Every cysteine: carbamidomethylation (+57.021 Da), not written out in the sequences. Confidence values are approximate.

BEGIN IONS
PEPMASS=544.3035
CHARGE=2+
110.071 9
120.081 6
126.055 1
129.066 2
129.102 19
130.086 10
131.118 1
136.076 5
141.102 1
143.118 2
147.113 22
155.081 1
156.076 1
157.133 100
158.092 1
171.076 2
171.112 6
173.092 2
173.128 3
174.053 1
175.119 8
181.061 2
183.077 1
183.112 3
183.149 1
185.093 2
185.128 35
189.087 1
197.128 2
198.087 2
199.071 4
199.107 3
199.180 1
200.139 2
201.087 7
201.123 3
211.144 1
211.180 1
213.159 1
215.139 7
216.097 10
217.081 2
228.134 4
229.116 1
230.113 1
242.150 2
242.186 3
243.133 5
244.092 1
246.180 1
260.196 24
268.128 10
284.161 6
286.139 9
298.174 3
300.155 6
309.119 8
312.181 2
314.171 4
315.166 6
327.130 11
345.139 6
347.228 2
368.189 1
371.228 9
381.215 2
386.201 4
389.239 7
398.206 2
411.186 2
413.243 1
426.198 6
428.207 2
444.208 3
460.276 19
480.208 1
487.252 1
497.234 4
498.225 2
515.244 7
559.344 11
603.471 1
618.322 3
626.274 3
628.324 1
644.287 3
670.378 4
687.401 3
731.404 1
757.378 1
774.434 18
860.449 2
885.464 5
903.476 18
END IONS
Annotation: y1 (147.113), y2 (260.196), y3 (389.239), y4 (460.276), y5 (559.344), y6 (687.401), y7 (774.434), y8 (903.476), b2 (185.128), b3 (314.171), b6 (628.324), y1-H2O (129.102), y1-NH3 (130.086), y2-H2O (242.186), y3-H2O (371.228), y6-NH3 (670.378), y8-H2O (885.464), a2 (157.133), int. VA-CO (143.118), int. VA (171.112), int. AE-CO (173.092), int. AE-H2O (183.077), int. ES-CO (189.087), int. SQ-H2O (198.087), int. ES-H2O (199.071), int. QV-CO (200.139), int. AE (201.087), int. LE-CO (215.139), int. SQ (216.097), int. ES (217.081), int. QV (228.134), int. LE (243.133), int. VAE (300.155), int. SQV (315.166), int. ESQ-H2O (327.130), int. ESQ (345.139), int. SQVA (386.201), int. ESQV (444.208)
Peptide: ALESQVAELK, probability 99%
Modified residues: none
Calculated mass: 1086.5921 Da
Precursor mass error: +0.3 ppm
Intensity explained: 72%
Bonds covered: 8 of 9
Residues whose order the peaks leave open: A1-L2

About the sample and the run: The study covers Spodoptera frugiperda and Trichoplusia ni. Recorded for this sample: strain: Sf21; material: cells; extract: tryptic peptides, high pH reversed-phase prefractionated; method: MaxQuant Andromeda peak list, HCD FTMS. Enzymatic digestion was performed using trypsin. These are deconvoluted peaks, so an ion of higher charge, the precursor included, can appear at its 1+ m/z.